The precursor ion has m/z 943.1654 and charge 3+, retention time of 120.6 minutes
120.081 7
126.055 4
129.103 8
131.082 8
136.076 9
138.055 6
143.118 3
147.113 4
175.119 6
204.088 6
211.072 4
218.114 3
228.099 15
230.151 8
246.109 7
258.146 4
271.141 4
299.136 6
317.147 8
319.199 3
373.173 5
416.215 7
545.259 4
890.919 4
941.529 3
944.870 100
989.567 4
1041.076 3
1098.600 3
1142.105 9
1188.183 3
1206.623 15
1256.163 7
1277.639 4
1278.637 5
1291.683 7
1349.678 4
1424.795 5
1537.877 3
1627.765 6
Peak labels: 147.113 y1, 319.199 y3, 989.567 y10, 1424.795 y15, 1537.877 y16, 941.529 y20(2+), 1041.076 y22(2+), 1142.105 y24(2+), 1206.623 y25(2+), 1256.163 y26(2+), 1291.683 y27(2+), 246.109 b2, 317.147 b3, 416.215 b4, 545.259 b5, 129.103 y1-H2O, 230.151 y2-H2O, 228.099 b2-H2O, 299.136 b3-H2O, 131.082 a1, 218.114 a2, 258.146 SAV internal
Possible peptides:
1) [Carbamidomethyl]-TSAVESDAQTSGVLGAGHISTIQGAIATK (35%)

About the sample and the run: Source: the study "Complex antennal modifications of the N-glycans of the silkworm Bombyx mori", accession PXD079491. In terms of species, the sample is from Bombyx mori. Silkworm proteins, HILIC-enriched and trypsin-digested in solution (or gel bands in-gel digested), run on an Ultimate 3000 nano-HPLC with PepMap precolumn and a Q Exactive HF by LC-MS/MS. Experimental condition: extract: HILIC glycopeptide enrichment, trypsin in-solution digest. Digestion was done with trypsin. Fragment spectra were generated by HCD and measured on Q Exactive HF.